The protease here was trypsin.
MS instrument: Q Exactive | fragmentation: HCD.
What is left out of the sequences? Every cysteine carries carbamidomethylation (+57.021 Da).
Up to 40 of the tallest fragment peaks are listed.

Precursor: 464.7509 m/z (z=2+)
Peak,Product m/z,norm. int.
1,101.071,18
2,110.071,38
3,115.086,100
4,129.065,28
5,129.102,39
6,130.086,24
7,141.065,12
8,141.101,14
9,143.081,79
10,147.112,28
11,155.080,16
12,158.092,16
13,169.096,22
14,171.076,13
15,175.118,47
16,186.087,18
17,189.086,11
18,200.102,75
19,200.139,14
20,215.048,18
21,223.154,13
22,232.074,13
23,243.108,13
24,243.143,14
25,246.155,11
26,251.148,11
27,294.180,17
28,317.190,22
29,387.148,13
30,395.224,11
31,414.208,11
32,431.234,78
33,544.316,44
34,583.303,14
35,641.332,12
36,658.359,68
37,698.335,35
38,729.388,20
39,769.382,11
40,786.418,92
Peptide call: AAGANINAAR
Posterior probability: 0.99
PTMs: none; Theoretical neutral mass: 927.4886 Da; Share of listed intensity explained: 64%; Cleavages seen: 8 of 9; Measured neutral mass: 927.487 Da; Residues whose order the peaks leave open: none
Annotation: 101.071 (int AG-CO), 115.086 (a2), 129.065 (int AG), 143.081 (b2), 158.092 (y1-NH3), 175.118 (y1), 186.087 (int AN), 200.102 (b3), 243.108 (int GAN), 246.155 (y2), 317.190 (y3), 414.208 (y4-NH3), 431.234 (y4), 544.316 (y5), 641.332 (y6-NH3), 658.359 (y6), 786.418 (y8)